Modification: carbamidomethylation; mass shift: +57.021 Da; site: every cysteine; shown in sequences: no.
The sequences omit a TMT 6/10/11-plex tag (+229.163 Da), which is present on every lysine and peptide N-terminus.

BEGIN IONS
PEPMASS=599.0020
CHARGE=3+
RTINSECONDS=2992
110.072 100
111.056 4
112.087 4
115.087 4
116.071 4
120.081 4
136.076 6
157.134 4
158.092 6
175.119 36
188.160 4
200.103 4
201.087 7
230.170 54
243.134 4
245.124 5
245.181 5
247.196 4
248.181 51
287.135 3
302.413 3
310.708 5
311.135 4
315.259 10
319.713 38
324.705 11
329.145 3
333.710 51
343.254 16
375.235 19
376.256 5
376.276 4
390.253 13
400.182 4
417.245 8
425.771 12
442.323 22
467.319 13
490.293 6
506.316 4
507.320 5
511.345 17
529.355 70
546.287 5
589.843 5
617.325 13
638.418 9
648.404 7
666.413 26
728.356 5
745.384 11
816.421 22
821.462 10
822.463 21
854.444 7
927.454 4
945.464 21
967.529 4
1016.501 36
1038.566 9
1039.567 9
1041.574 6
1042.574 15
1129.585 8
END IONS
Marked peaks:
ion	m/z
y(1)	175.12
y(3)	417.25
y(4)	546.29
y(5)	617.33
y(6)	745.38
y(7)	816.42
y(8)	945.46
y(9)	1016.50
y(10)	1129.59
b(1)	343.25
b(2)	442.32
b(3)	529.36
b(4)	666.41
b(4)^2+	333.71
b(5)^2+	390.25
b(6)^2+	425.77
b(7)^2+	490.29
b(9)^2+	589.84
y(1)-NH3	158.09
y(2)-NH3	287.14
y(6)-NH3	728.36
y(8)-H2O	927.45
b(3)-H2O	511.35
b(4)-H2O	648.40
b(4)-H2O^2+	324.71
a(1)	315.26
a(4)	638.42
int AQ	200.10
int AE	201.09
int EL	243.13
int EAQ-H2O	311.14
int EAQ	329.15
int AEAQ	400.18
imm H	110.07
imm R-NH3	112.09
tag ion	230.17
Candidates, best first:
1. IVSHLAEAQAELER (confidence 0.99)
Formula: C75[13C]4H132N21[15N]O25
Calculated mass: 1793.9839 Da
Precursor error: +0.2 ppm
Share of listed intensity explained: 70%
Cleavages seen: 12 of 13
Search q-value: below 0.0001
Species: Synechococcus sp.
Neutral mass: 1793.984 Da
Order not fixed by the main ion series: L12-E13

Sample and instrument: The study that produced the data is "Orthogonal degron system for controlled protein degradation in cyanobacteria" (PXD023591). Source species: Synechococcus elongatus PCC 7942 = FACHB-805. Conditions of this sample: strain: PCC 7942; method: TMT labelling, nanoLC-MS/MS Q Exactive HF-X, HCD DDA; mixed conditions: uninduced, 2 h induced, 4 h induced degron system (3 replicates each). The proteins were cleaved with trypsin.